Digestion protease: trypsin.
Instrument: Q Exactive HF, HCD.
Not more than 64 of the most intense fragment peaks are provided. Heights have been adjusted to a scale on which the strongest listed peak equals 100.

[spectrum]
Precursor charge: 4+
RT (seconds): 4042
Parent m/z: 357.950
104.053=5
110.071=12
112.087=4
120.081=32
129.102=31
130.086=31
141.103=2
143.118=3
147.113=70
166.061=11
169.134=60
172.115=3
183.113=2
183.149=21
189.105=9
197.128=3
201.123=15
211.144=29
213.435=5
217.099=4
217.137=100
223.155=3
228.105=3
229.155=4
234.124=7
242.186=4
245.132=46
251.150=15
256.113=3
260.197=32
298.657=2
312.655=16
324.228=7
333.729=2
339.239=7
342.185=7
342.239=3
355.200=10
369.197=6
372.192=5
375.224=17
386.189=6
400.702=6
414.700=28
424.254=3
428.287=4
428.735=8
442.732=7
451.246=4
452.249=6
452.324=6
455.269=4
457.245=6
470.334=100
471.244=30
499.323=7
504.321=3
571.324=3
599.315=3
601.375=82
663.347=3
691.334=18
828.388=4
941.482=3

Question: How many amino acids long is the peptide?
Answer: It has 12 residues.

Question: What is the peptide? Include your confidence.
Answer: IHNCRLFGLDIK [secure]

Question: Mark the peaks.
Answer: 110.071 -> imm. H, 112.087 -> imm. R-NH3, 120.081 -> imm. F, 129.102 -> y1-H2O, 130.086 -> y1-NH3, 147.113 -> y1, 223.155 -> a2, 242.186 -> y2-H2O, 251.150 -> b2, 260.197 -> y2, 312.655 -> b5 2+, 369.197 -> b6 2+, 375.224 -> y3, 442.732 -> b7 2+, 471.244 -> b8 2+, 941.482 -> b8

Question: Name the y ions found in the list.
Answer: y1, y2 and y3.

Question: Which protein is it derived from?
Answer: Mitochondrial amidoxime reducing component 2 (Mtarc2, Q922Q1), residues 145 to 156.